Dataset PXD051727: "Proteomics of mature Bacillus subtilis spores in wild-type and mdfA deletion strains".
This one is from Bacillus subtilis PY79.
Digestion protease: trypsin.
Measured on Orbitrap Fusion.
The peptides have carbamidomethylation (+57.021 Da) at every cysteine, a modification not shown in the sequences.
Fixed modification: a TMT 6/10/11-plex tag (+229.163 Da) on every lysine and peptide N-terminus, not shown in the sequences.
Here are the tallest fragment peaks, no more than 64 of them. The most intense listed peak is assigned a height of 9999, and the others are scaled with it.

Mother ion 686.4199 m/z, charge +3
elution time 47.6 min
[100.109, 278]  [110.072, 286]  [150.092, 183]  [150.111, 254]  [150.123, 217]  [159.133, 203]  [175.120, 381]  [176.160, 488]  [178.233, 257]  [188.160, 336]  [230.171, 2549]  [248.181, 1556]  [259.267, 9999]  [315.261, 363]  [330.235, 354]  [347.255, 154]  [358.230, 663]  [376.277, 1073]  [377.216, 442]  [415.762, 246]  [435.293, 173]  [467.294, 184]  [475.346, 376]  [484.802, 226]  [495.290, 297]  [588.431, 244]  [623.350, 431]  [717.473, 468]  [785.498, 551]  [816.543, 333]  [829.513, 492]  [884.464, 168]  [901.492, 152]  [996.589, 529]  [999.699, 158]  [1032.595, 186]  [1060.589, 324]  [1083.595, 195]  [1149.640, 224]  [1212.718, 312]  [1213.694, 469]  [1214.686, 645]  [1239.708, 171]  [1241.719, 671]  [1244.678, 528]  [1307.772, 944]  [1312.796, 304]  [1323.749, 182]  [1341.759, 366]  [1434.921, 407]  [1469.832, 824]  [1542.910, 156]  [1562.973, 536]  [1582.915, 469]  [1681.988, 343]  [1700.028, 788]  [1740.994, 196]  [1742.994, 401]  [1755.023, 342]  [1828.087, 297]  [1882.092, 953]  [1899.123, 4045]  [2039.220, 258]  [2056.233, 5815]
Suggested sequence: QHQFNKVELVK [0.99]
Calculated monoisotopic mass: 2056.2402 Da
Error: -1.1 ppm
Explained intensity: 25%
Backbone bonds with an ion: 9 of 10
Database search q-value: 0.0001
Observed mass: 2056.238 Da
Order not fixed by the main ion series: F4-N5
Peak assignments: y1 376.28 | y2 475.35 | y3 588.43 | y4 717.47 | y5 816.54 | y8 1434.92 | y9 1562.97 | y10 1700.03 | b1 358.23 | b2 495.29 | b3 623.35 | b5 884.46 | b6 1241.72 | b8 1469.83 | b9 1582.92 | b10 1681.99 | a1 330.24 | a2 467.29 | imm(H) 110.07 | cleaved tag 230.17